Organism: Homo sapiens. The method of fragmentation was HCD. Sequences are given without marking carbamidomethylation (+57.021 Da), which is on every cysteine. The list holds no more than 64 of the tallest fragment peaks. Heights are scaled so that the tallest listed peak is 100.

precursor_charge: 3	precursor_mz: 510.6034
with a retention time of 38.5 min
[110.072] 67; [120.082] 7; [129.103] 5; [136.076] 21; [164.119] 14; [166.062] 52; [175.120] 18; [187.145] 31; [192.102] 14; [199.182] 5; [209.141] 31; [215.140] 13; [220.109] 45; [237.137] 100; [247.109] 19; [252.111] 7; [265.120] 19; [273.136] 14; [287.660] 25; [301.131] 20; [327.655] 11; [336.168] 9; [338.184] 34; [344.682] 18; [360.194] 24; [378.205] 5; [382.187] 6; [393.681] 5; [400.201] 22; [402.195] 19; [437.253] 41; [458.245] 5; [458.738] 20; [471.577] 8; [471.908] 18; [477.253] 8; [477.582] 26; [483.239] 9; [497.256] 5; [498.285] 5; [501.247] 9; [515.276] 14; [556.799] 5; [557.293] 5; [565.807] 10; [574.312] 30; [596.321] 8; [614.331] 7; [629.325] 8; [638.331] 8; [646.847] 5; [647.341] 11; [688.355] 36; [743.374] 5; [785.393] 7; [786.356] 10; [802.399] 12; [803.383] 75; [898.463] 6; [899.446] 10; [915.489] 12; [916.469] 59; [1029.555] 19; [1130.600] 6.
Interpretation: VHYTILN(deam)NHVYR
Reliability: 98%
Modified residues: deamidation on N7
Monoisotopic mass: 1528.7787 Da
Explained intensity: 78%
Protein: Protein O-glucosyltransferase 3 (POGLUT3, Q7Z4H8)
Position in protein: 194-205
Species: Homo sapiens
Order taken from the database: none
Matched peaks: y1 = 175.120, y2 = 338.184, y3 = 437.253, y4 = 574.312, y4++ = 287.660, y5 = 688.355, y5++ = 344.682, y6 = 803.383, y6++ = 402.195, y7 = 916.469, y7++ = 458.738, y8 = 1029.555, y8++ = 515.276, y9 = 1130.600, y9++ = 565.807, y10++ = 647.341, y11+++ = 477.582, b2 = 237.137, b3 = 400.201, b4 = 501.247, b5 = 614.331, y5-NH3++ = 336.168, y6-NH3 = 786.356, y6-NH3++ = 393.681, y7-NH3 = 899.446, y9-H2O++ = 556.799, y10-H2O++ = 638.331, b3-H2O = 382.187, b4-H2O = 483.239, b5-H2O = 596.321, a2 = 209.141, internal TI-CO = 187.145, internal TI = 215.140, internal YT-H2O = 247.109, internal NH = 252.111, internal YT = 265.120, internal HY-CO = 273.136, internal HY = 301.131, internal YTI-H2O = 360.194, internal YTI = 378.205, immonium H = 110.072, immonium Y = 136.076